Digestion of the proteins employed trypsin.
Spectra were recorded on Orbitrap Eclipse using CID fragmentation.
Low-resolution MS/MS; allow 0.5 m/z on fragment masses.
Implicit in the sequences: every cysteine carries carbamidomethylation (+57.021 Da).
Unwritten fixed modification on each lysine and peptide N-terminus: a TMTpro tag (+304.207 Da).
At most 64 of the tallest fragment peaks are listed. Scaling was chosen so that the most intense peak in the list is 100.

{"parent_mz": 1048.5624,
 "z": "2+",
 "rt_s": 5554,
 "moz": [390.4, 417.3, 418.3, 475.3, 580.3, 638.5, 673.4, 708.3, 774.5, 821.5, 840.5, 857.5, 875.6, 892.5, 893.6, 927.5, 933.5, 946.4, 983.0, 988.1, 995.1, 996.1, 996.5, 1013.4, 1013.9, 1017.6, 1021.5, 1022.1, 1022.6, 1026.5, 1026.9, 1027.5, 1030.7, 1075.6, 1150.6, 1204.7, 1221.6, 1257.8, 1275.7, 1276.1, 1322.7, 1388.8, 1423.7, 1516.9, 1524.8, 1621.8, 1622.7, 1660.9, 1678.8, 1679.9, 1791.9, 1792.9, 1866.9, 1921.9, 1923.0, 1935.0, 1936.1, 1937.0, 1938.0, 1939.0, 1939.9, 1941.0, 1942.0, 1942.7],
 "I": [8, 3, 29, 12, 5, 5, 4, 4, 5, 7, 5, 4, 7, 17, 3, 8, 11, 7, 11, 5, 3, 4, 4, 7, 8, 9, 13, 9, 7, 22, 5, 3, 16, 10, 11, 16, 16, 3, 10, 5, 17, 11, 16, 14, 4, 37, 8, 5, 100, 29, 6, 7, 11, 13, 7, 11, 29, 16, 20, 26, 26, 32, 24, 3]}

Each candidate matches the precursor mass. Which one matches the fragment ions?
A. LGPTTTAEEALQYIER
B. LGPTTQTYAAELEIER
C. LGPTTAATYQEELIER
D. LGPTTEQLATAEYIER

Answer: A (LGPTTTAEEALQYIER). Matched b and y ions by option: 26 for A, 13 for B, 14 for C and 15 for D.

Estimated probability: 99%
Assignments:
m/z 390.4: a1
m/z 417.3: y3
m/z 418.3: b1
m/z 475.3: b2
m/z 580.3: y4
m/z 673.4: b4
m/z 708.3: y5
m/z 774.5: b5
m/z 821.5: y6
m/z 857.5: b6-H2O
m/z 875.6: b6
m/z 892.5: y7
m/z 893.6: y7 M+1
m/z 946.4: b7
m/z 1021.5: y8
m/z 1075.6: b8
m/z 1150.6: y9
m/z 1204.7: b9
m/z 1221.6: y10
m/z 1257.8: b10-H2O
m/z 1275.7: b10
m/z 1322.7: y11
m/z 1388.8: b11
m/z 1423.7: y12
m/z 1516.9: b12
m/z 1524.8: y13
m/z 1621.8: y14
m/z 1622.7: y14 M+1
m/z 1660.9: y15-H2O
m/z 1678.8: y15
m/z 1792.9: b14
m/z 1921.9: b15
m/z 1923.0: b15 M+1